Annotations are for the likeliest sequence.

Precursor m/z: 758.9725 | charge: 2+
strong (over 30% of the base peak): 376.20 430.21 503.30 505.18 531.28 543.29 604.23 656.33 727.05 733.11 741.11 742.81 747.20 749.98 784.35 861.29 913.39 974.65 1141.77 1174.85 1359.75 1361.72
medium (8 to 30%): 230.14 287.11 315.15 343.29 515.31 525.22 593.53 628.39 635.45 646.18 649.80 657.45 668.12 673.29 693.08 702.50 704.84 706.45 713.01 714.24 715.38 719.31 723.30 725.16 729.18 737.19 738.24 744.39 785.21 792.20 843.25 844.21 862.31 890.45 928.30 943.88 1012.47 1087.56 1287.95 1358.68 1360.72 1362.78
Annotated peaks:
376.20 y1
505.18 y2
604.23 y3
733.11 y4
861.29 y5
974.65 y6
1087.56 y7
1174.85 y8
343.29 b1
430.21 b2
543.29 b3
656.33 b4
784.35 b5
913.39 b6
1012.47 b7
1141.77 b8
715.38 y4-H2O
525.22 b3-H2O
315.15 a1
515.31 a3
628.39 a4
749.98 precursor-H2O++
657.45 b4 iso1
785.21 b5 iso1
862.31 y5 iso1
Call: (tmt)-LSLLQEVEK(tmt)
Reliability: 99%
Modified residues: a TMT 6/10/11-plex tag on the N-terminus and a TMT 6/10/11-plex tag on K9
Molecular formula: C63[13C]8H123N13[15N]2O20
Error: +1.8 ppm
Share of listed intensity explained: 51%
Bond coverage: 8 of 8
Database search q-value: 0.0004
Source protein: Kinesin-like protein KIF1A (KIF1A, Q12756)
Organism: Homo sapiens
Measured neutral mass: 1515.930 Da

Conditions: The origin of the sample is Homo sapiens. Experimental condition: material: cells (streptavidin-enriched proximity-labeled proteins); genotype: doxycycline-inducible AT1R-APEX overexpression; extract: biotin-streptavidin enrichment; method: TMT multiplexed labeling, Orbitrap. Proteins were subjected to digestion with trypsin. Fragmented using CID. MS2 resolution: low (0.5 m/z tolerance).